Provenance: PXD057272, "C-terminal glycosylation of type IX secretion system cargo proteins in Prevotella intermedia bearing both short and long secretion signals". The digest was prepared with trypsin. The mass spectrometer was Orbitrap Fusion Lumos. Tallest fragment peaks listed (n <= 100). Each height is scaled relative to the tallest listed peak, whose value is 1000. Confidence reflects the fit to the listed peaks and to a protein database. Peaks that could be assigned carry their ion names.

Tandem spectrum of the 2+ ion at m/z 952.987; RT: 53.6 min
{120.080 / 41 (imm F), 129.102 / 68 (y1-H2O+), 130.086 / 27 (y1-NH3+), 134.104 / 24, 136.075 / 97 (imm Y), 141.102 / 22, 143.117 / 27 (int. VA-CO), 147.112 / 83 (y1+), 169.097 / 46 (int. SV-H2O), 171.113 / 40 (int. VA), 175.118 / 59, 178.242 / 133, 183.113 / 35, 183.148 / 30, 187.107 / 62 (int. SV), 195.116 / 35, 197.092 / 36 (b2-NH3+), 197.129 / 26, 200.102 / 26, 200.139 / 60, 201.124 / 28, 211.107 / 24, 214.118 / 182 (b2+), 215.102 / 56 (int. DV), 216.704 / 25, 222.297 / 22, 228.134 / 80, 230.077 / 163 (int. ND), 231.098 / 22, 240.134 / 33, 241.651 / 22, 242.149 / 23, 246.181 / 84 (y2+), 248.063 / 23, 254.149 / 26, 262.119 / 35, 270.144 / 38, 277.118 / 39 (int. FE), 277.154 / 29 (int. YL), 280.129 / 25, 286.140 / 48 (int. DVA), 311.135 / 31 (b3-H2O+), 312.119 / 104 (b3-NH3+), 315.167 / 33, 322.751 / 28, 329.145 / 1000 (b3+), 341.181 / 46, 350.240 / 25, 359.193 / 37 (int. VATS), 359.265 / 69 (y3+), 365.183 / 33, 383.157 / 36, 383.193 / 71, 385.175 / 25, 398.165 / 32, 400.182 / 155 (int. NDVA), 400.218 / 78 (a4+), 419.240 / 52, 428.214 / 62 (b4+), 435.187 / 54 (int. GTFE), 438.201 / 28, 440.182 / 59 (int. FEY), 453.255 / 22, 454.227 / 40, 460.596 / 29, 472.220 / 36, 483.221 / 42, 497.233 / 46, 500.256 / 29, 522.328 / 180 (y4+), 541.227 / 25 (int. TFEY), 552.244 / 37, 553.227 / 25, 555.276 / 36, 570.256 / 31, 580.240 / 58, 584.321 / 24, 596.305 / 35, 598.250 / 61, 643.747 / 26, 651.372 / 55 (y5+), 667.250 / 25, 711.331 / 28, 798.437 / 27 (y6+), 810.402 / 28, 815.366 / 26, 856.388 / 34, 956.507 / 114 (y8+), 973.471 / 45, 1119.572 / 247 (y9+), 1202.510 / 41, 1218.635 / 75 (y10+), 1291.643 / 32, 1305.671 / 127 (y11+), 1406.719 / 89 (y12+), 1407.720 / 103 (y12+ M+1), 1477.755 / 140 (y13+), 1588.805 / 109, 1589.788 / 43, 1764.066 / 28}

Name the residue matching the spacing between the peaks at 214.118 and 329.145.
Taking the difference yields 115.027, in agreement with aspartate (D), residue mass 115.027.

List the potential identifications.
VNDVATSVYGTFEYLVK (99%)

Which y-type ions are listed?
y1, y2, y3, y4, y5, y6, y8, y9, y10, y11, y12 and y13.

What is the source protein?
Uncharacterized protein (CTM46_02940, A0A2D3LIZ0), residues 271 to 287; the same sequence is also encoded elsewhere (other genes: 7).

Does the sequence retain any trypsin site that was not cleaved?
There are none.

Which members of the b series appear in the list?
b2, b3 and b4.